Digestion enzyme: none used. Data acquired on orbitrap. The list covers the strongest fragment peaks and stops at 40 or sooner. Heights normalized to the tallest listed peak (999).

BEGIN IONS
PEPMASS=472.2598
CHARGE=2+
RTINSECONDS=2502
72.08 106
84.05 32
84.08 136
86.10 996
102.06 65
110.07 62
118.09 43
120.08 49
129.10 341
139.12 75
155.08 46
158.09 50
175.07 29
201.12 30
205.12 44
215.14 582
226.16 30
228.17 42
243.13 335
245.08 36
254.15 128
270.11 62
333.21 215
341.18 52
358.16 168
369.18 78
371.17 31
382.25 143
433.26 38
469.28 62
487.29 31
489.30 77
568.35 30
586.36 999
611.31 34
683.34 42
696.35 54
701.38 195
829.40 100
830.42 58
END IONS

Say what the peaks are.
y1 at 118.09, y2 at 205.12, y3 at 333.21, y5 at 489.30, y6 at 586.36, y7 at 701.38, y8 at 830.42, b2 at 243.13, b3 at 358.16, b6 at 611.31, y6-H2O at 568.35, a2 at 215.14, int(PG) at 155.08, int(VK) at 228.17, int(ED) at 245.08, int(PGV) at 254.15, int(DPG) at 270.11, int(DPGV) at 369.18, int(PGVK) at 382.25, int(PGVKS) at 469.28, imm V at 72.08, imm E-H2O at 84.05, imm K-NH3 at 84.08, imm L/I at 86.10, imm E at 102.06

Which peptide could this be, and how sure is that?
LEDPGVKSV 99%

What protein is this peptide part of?
Transaldolase (TALDO1, P37837), residues 209 to 217.

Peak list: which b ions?
b2, b3 and b6.

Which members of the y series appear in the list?
y1, y2, y3, y5, y6, y7 and y8.

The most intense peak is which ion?
The peak at m/z 586.36 comes from y6, that is, the last 6 residues (PGVKSV), charge 1+.